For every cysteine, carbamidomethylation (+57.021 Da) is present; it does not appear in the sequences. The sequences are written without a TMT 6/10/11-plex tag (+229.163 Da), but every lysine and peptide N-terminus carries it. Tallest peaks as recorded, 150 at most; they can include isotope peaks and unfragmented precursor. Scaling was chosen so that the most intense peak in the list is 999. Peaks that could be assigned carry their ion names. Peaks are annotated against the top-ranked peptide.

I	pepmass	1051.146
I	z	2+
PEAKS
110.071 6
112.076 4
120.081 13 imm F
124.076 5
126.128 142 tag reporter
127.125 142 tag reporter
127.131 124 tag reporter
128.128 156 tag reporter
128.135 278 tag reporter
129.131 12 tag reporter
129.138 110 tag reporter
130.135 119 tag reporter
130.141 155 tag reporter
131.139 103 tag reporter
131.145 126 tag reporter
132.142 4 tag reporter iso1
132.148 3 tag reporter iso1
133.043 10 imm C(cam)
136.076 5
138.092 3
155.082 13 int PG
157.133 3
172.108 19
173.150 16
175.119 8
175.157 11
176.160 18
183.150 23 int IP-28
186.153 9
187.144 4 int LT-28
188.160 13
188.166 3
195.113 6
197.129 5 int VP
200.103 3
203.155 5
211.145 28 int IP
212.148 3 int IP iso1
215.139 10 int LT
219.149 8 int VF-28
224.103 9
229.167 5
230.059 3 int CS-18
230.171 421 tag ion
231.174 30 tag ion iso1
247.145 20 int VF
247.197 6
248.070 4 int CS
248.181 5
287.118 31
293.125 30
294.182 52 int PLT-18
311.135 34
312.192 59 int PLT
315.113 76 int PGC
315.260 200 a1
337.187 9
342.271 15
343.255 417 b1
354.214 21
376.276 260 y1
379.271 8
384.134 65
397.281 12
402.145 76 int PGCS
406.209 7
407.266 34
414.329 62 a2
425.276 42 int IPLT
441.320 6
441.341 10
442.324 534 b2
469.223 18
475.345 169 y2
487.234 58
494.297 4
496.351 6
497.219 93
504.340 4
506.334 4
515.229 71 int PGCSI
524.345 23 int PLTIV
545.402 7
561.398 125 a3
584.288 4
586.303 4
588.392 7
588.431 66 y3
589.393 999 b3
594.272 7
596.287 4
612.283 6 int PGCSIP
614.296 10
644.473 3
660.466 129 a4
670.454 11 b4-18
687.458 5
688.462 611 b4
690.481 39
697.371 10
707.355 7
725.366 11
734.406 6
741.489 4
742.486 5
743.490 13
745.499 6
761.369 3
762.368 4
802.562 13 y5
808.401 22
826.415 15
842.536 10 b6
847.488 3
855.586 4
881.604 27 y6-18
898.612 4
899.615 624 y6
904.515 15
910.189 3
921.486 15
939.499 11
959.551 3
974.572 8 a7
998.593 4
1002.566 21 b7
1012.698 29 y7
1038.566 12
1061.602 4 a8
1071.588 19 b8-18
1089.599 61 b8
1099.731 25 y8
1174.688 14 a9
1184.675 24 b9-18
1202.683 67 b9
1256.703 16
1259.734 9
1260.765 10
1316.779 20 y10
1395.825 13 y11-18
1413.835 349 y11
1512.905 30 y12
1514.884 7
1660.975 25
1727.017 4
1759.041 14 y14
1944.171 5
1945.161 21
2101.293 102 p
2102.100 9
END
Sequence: IVFVPGCSIPLTIVK (confidence 0.99)
Modifications: only the fixed ones | Monoisotopic mass: 2100.2787 Da | Intensity explained: 88% | Taxon: Homo sapiens | Measured neutral mass: 2100.277 Da | Order not fixed by the main ion series: L11-T12

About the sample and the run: organism=Homo sapiens. Sample conditions: material: esophageal biopsy; multiplexed: Barrett's esophagus, paired adjacent normal and non-Barrett's control biopsies. The protease here was trypsin. The instrument in this experiment was Q Exactive HF-X. Peaks come from MaxQuant's processed lists, in which most multiply charged fragments are given as 1+.